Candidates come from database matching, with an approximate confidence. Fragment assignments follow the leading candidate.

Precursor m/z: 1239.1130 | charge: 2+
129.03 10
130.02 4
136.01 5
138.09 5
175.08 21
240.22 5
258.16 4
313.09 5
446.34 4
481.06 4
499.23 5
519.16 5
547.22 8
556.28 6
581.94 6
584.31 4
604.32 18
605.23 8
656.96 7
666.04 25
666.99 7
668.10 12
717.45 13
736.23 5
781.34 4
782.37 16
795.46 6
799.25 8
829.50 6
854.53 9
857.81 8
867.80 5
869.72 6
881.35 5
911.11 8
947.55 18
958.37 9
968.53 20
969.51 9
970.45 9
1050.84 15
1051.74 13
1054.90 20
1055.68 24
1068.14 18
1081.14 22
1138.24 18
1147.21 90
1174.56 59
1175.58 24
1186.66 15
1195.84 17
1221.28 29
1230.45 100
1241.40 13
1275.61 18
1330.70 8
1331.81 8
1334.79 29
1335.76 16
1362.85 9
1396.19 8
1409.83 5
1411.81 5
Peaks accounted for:
175.08,y1
547.22,y5
556.28,a7
584.31,b7
604.32,y6
605.23,y6 isotope
717.45,y7
782.37,y15^2+
854.53,y8
947.55,y18^2+
968.53,y9
969.51,y9 isotope
1068.14,y21^2+
1138.24,y23-18^2+
1147.21,y23^2+
1174.56,a13
1186.66,y24-18^2+
1195.84,y24^2+
1230.45,p-18^2+
1275.61,y12
Likeliest peptide: SPGTGPSPFSSSLGHINHLGGSLDR
Confidence: near certain
Other candidates: none
Modified residues: none | Precursor mass error: +0.8 ppm | Share of listed intensity explained: 53% | Bond coverage: 12 of 24 | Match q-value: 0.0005 | Taxon: Mus musculus

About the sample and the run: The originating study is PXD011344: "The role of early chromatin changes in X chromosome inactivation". Source organism: Mus musculus. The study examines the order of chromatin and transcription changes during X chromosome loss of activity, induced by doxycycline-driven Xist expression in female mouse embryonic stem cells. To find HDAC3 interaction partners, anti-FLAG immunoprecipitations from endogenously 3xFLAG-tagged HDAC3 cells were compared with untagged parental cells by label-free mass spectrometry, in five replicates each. Nuclear extracts, anti-FLAG M2 magnetic bead IP, on-bead trypsin/LysC digestion, C18 StageTip desalting; nano-LC on 50 cm C18 column, 100 min gradient, Orbitrap Fusion with HCD fragmentation and ion trap MS2; label-free quantification. Recorded for this sample: strain: TX1072 female embryonic stem cell line or derived clone; material: embryonic stem cell nuclear extract; extract: anti-FLAG immunoprecipitation, on-bead digest. The protease here was trypsin. Fragmentation was carried out by HCD, with Orbitrap Fusion as the instrument. The fragment scans are low resolution (about ±0.5 m/z).